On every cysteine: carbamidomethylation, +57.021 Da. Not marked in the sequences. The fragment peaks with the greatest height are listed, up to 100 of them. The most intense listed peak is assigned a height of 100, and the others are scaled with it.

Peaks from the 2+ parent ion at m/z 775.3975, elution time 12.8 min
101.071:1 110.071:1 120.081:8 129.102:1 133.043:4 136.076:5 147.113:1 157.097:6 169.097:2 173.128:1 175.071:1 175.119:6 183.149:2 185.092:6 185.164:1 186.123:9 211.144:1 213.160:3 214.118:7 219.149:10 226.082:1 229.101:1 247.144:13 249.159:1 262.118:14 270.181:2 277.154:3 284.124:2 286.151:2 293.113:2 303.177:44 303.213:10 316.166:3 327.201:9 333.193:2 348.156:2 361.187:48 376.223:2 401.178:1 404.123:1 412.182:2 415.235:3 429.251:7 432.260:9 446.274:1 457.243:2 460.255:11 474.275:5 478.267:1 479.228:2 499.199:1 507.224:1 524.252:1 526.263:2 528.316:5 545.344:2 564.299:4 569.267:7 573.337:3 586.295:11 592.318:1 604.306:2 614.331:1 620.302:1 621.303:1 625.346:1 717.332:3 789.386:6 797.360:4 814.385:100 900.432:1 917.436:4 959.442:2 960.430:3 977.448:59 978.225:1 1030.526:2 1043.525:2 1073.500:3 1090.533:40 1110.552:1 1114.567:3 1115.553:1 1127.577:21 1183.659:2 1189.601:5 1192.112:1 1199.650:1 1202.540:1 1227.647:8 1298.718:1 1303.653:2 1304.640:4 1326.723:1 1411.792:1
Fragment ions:
101.07 → imm. Q
120.08 → imm. F
136.08 → imm. Y
169.10 → PA internal
175.12 → y(1)
185.16 → VL-CO internal
186.12 → NV-CO internal
213.16 → VL internal
214.12 → NV internal
219.15 → a(2)
229.10 → PM internal
247.14 → b(2)
249.16 → LY-CO internal
262.12 → FN internal
277.15 → LY internal
284.12 → PAD internal
286.15 → y(2)-NH3
303.18 → y(2)
327.20 → NVL internal
333.19 → a(3)
361.19 → b(3)
376.22 → VLY internal
401.18 → y(3)-NH3
412.18 → PADQ internal
432.26 → a(4)
460.26 → b(4)
545.34 → a(5)
569.27 → y(5)-NH3
573.34 → b(5)
586.30 → y(5)
717.33 → y(6)
797.36 → y(7)-NH3
814.39 → y(7)
959.44 → y(8)-H2O
960.43 → y(8)-NH3
977.45 → y(8)
1073.50 → y(9)-NH3
1090.53 → y(9)
1114.57 → b(10)-H2O
1115.55 → b(10)-NH3
1189.60 → y(10)
1303.65 → y(11)
Hits:
1. VFNVLYPMPADQR (prob. 99%)
Modifications: none; Elemental formula: C71H108N18O19S; Bond coverage: 9 of 12; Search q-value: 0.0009; Precursor neutral mass: 1548.780 Da

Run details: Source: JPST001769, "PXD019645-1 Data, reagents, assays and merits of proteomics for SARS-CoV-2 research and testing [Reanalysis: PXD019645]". The proteins were cleaved with trypsin. Mass spectrometer: Orbitrap Fusion Lumos.